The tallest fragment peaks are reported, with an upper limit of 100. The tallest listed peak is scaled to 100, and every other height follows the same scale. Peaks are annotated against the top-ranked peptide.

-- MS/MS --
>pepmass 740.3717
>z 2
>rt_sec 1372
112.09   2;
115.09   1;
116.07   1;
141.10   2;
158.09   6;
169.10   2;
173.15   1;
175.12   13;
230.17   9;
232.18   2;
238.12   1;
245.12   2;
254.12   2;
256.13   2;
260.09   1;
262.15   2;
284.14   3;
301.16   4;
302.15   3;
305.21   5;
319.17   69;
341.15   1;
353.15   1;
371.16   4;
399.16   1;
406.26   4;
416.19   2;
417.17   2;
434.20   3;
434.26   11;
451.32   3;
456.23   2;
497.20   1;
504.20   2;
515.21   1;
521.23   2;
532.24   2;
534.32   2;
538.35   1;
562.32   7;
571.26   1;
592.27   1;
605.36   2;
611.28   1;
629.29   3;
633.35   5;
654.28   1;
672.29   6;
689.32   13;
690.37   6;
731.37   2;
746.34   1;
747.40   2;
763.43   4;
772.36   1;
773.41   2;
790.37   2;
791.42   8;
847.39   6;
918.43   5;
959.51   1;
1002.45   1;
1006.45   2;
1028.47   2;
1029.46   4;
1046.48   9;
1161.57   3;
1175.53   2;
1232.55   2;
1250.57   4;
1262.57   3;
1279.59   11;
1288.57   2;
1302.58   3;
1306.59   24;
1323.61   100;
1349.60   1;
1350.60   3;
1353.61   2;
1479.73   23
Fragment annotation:
y1 175.12
y2 262.15
y3 319.17
y4 434.20
y5 521.23
y6 592.27
y7 689.32
y8 790.37
y9 847.39
y10 918.43
y11 1046.48
b1 434.26
b2 562.32
b3 633.35
b4 690.37
b5 791.42
b7 959.51
b9 1161.57
y1-NH3 158.09
y2-NH3 245.12
y3-H2O 301.16
y3-NH3 302.15
y4-H2O 416.19
y4-NH3 417.17
y5-NH3 504.20
y7-NH3 672.29
y8-H2O 772.36
y11-H2O 1028.47
y11-NH3 1029.46
b5-H2O 773.41
a1 406.26
a2 534.32
a3 605.36
a5 763.43
parent-H2O^2+ 731.37
parent 1479.73
internal PA-CO 141.10
internal PA 169.10
internal GTP-H2O 238.12
internal GTP 256.13
internal SDG 260.09
internal PASD 371.16
internal PASDGS 515.21
Imm-R-NH3 112.09
intact tag 305.21
Suggested sequence: [+304.2071]-EQAGTPASDGSR
Posterior probability: 99%
Alternatives: none
Calculated mass: 1478.7286 Da; Precursor mass error: +0.2 ppm; Bond coverage: 11 of 11; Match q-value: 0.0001; Protein: Junction-mediating and -regulatory protein (Jmy, Q9QXM1); Protein's organism: Mus musculus; Measured neutral mass: 1478.729 Da; Residues the ladder does not order: none

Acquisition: Origin (species): Mus musculus. Enzymatic digestion was performed using trypsin. What were the spectra measured on? Orbitrap Fusion Lumos.